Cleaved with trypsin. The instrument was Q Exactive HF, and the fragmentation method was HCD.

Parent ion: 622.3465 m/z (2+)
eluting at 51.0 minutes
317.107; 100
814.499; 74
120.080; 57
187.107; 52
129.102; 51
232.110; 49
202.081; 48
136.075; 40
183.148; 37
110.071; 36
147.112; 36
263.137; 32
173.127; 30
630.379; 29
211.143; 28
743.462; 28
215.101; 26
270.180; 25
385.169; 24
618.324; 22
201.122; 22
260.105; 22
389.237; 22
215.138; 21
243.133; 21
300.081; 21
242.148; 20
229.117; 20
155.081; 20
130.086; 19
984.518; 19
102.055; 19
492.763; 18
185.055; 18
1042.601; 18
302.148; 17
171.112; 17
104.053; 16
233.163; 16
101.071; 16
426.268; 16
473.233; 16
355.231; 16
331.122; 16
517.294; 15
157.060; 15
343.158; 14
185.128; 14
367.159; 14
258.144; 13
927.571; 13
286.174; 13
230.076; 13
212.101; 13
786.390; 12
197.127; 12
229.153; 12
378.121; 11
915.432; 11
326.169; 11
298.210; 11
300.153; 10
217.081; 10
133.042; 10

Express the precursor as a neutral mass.
Take the m/z, subtract 1.00728, multiply what remains by 2, and you get 1242.678 Da.

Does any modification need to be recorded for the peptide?
No, none to report.

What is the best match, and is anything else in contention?
SNDIALLQLEK
Probability: 99%

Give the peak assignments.
y1 = 147.112, y3 = 389.237, y4 = 517.294, y5 = 630.379, y6 = 743.462, y7 = 814.499, y9 = 1042.601, b2 = 202.081, b3 = 317.107, y1-H2O = 129.102, y1-NH3 = 130.086, y2-H2O = 258.144, b2-NH3 = 185.055, b3-NH3 = 300.081, int. IAL = 298.210, int. DIA = 300.153, int. NDI = 343.158, int. LLQ = 355.231, int. ALLQ = 426.268, imm(Q) = 101.071, imm(E) = 102.055

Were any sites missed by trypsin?
No.

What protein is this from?
LOW QUALITY PROTEIN: MAM and LDL-receptor class A domain-containing protein 2-like (LOC116291549, A0A6P8HPJ0, Actinia tenebrosa), residues 86 to 96 (shared; other genes: 1).